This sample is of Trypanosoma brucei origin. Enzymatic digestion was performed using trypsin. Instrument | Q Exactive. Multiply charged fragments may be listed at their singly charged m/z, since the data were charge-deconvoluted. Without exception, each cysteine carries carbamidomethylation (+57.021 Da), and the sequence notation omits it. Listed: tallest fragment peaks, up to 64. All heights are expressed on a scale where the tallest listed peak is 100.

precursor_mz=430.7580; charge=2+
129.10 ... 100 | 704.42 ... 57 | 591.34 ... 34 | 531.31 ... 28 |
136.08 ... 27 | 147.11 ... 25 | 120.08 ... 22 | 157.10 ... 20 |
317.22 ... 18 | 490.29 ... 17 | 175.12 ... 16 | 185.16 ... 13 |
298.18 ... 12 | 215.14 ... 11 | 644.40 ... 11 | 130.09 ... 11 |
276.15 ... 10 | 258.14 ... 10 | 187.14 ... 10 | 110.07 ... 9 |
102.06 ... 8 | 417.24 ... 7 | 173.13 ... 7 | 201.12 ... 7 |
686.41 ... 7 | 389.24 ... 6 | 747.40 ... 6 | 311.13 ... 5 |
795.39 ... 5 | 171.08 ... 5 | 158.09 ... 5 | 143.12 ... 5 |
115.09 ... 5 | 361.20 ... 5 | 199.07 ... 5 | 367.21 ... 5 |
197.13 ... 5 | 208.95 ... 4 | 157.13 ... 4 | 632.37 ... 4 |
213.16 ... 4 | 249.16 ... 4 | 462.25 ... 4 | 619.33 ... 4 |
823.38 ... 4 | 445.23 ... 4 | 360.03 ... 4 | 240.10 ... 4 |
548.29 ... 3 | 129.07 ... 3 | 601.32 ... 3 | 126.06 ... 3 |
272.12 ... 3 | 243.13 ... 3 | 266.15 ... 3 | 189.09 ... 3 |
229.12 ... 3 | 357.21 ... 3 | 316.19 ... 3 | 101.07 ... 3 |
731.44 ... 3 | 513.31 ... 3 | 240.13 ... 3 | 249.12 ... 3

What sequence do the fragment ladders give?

The 2+ precursor at m/z 430.7580 corresponds to a neutral mass of 859.501 Da.

y-ion series, C-terminus onward, starting at 19.018 (water plus a proton):
y1 147.11: +128.09 = K
y2 276.15: +129.04 = E
y3 389.24: +113.09 = L/I
y4 490.29: +101.05 = T
y5 591.34: +101.05 = T
y6 704.42: +113.08 = L/I
Whole peptide (MH+) minus the last y ion: 156.09 = a mass that would fit R, or G + V

The steps fix [156.09 Da]LTTLEK, where a mass stands for residues that they leave open. L = Leu or Ile.

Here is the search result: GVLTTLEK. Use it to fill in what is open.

156.09: GV, 156.090 by calculation
Peptide mass: 859.501 Da (calculated).

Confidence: 0.99
Peaks accounted for: 102.06 is immonium E, 129.10 is a2, 130.09 is y1-NH3, 147.11 is y1, 157.10 is b2, 185.16 is internal VL-CO, 187.14 is internal LT-CO, 197.13 is internal LT-H2O, 213.16 is internal VL, 215.14 is internal LT, 243.13 is internal LE, 258.14 is y2-H2O, 276.15 is y2, 298.18 is internal LTT-H2O, 316.19 is internal LTT, 389.24 is y3, 445.23 is internal TTLE, 490.29 is y4, 591.34 is y5, 686.41 is y6-H2O, 704.42 is y6